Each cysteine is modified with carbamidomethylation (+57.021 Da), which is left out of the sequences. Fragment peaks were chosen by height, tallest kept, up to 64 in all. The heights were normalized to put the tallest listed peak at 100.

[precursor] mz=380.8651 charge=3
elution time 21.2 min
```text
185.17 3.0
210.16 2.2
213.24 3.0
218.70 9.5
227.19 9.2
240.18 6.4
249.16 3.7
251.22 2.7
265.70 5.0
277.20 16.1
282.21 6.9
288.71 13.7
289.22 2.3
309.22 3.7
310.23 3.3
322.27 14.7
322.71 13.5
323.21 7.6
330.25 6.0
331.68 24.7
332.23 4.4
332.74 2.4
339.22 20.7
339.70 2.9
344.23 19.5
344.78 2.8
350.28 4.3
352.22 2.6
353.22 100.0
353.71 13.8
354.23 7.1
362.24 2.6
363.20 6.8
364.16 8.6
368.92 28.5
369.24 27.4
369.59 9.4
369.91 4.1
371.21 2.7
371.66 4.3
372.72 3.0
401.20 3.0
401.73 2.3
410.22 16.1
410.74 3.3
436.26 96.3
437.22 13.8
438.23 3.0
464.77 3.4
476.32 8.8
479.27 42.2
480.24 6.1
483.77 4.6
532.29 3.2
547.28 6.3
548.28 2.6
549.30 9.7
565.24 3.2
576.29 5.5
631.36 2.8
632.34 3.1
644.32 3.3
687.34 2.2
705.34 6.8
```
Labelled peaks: no assignments
Top hit: no reliable match
Observed mass: 1139.573 Da

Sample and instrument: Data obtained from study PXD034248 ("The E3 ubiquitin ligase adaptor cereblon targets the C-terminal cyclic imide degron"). Sample species: Homo sapiens. The digest was prepared with trypsin. Peptide fragmentation: CID. Fragment tolerance: 0.5 m/z.